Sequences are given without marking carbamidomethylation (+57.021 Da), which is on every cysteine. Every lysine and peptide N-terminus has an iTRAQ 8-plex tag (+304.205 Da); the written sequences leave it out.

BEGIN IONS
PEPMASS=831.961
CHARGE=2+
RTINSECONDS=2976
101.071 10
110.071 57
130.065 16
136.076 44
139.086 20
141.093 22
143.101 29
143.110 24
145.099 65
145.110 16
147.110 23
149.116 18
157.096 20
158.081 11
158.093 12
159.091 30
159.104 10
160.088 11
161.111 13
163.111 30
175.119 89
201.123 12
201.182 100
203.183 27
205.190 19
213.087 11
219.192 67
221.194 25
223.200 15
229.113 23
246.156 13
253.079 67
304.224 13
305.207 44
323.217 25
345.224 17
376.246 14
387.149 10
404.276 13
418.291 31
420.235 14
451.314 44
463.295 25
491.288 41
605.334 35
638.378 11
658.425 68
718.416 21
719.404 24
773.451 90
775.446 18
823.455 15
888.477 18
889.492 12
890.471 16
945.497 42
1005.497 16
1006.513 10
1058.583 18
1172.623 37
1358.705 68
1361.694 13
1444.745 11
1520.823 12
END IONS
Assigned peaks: y1-NH3 at 158.093; imm W at 159.091; y1 at 175.119; y2 at 246.156; y3 at 345.224; a1 at 463.295; b1 at 491.288; b2 at 605.334; y6 at 658.425; b3 at 718.416; y7 at 773.451; b4 at 775.446; precursor-NH3++ at 823.455; y8 at 888.477; b5 at 890.471; y9 at 945.497; b6 at 1005.497; y10 at 1058.583; y11 at 1172.623
First choice: WNLGN[Deamidated]DISLVAR [firm, 99%]
Monoisotopic mass: 1661.9044 Da
Share of listed intensity explained: 35%
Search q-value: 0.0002
Observed mass: 1661.907 Da

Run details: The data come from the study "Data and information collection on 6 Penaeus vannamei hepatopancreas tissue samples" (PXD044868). The sample comes from Penaeus vannamei. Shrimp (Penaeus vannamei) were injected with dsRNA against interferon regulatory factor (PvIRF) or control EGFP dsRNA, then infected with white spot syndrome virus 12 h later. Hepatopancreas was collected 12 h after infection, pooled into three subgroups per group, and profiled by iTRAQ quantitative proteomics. Experimental condition: material: hepatopancreas; treatment: white spot syndrome virus infection; time: 12 h post infection. The proteins were cleaved with trypsin. Acquired on Q Exactive HF.